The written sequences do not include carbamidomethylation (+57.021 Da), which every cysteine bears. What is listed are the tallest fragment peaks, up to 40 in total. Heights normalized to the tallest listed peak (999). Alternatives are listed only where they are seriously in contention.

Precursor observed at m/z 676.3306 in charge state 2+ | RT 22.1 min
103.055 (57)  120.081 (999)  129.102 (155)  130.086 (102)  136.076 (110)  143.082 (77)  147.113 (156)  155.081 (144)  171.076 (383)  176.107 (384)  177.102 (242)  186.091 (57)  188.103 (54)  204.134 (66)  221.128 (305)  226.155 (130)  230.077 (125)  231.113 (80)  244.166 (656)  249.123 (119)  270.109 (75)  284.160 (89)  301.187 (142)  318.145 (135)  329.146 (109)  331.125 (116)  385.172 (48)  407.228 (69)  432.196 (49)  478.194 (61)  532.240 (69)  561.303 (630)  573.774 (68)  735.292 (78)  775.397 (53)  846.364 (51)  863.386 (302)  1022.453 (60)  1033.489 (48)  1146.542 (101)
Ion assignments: y(1)+ +K 147.11; y(2)+ +P 244.17; y(3)+ +Y 407.23; y(5)+ +PG 561.30; y(7)+ +VD 775.40; b(2)+ +FT 249.12; b(4)+ +ND 478.19; y(1)-H2O+ 129.10; y(1)-NH3+ 130.09; y(2)-H2O+ 226.16; b(2)-H2O+ 231.11; a(2)+ 221.13; int PG 155.08; int ND 230.08; int DPG 270.11; int PGY 318.15; int NDV 329.15; int TND 331.13; immonium F 120.08; immonium Y 136.08
Suggested sequence: FTNDVVDPGYPK, probability 99%
Mods: none | Molecular formula: C62H90N14O20 | Mass error: +0.8 ppm | Source protein: Proteoglycan 4 (Prg4, Q9JM99) | Taxon: Mus musculus | Measured neutral mass: 1350.647 Da | Residues the ladder does not order: F1-T2, N3-D4, V6-D7, P8-G9

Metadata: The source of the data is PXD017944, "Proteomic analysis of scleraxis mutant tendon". In terms of species, the sample is from Mus musculus. Enzyme used for proteolysis: trypsin. The mass spectrometer used for acquisition was Q Exactive.